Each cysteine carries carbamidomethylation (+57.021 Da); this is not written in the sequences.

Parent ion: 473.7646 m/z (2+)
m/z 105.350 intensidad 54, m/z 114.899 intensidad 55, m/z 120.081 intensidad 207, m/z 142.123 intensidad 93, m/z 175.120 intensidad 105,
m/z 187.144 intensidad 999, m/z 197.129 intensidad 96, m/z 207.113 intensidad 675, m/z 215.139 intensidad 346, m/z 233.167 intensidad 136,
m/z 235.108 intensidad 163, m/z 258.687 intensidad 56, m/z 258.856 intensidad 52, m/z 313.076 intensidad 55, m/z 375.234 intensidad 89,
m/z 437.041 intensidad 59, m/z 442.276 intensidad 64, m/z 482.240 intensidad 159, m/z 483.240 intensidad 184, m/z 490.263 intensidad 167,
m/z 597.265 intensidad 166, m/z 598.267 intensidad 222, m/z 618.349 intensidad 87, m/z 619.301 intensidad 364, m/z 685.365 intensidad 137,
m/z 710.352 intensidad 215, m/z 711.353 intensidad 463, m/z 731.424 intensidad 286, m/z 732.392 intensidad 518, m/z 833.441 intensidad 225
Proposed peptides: {"LTIEDVTR": "high, 98%"}
Modifications: none; Molecular formula: C40H71N11O15; Calculated mass: 945.5131 Da; Bond coverage: 6 of 7; Organism: Hypsibius exemplaris; Observed mass: 945.515 Da; Residues whose order the peaks leave open: V6-T7
Peaks accounted for: 175.120 = y_1 | 187.144 = a_2 | 197.129 = b_2-18 | 215.139 = b_2 | 375.234 = y_3 | 490.263 = y_4 | 619.301 = y_5 | 732.392 = y_6 | 833.441 = y_7

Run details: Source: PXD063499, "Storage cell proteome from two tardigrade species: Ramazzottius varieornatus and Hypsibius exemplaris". The study covers Ramazzottius varieornatus and Hypsibius exemplaris. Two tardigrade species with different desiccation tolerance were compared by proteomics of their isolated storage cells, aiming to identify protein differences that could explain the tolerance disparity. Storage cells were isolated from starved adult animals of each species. Recorded for this sample: material: storage cells; treatment: starved 48 h. enzyme=trypsin. MS instrument: Orbitrap Exploris 480 | fragmentation: HCD.